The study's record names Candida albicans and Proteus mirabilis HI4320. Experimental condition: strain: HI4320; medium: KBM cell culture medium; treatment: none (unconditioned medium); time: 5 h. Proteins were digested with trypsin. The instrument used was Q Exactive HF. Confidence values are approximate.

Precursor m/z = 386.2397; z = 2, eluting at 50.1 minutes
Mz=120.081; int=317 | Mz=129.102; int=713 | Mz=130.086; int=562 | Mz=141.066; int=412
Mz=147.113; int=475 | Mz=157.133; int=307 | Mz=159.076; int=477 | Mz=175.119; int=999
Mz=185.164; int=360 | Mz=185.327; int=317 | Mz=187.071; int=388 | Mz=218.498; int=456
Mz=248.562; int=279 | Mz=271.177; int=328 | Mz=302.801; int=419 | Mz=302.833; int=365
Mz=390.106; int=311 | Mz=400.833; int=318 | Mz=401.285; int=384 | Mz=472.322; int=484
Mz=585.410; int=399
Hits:
- GELALLR 99%
Modified residues: none; Molecular formula: C34H62N10O10; Monoisotopic mass: 770.4650 Da; Precursor error: -0.2 ppm; Explained intensity: 38%; Bond coverage: 4 of 6; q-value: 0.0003; Source protein: Zinc transport protein ZntB (zntB, B4EWJ4); Neutral mass: 770.465 Da; Order not fixed by the main ion series: G1-E2
Interpreted peaks:
159.076	a2
175.119	y1
187.071	b2
271.177	y2-NH3
401.285	y3
472.322	y4
585.410	y5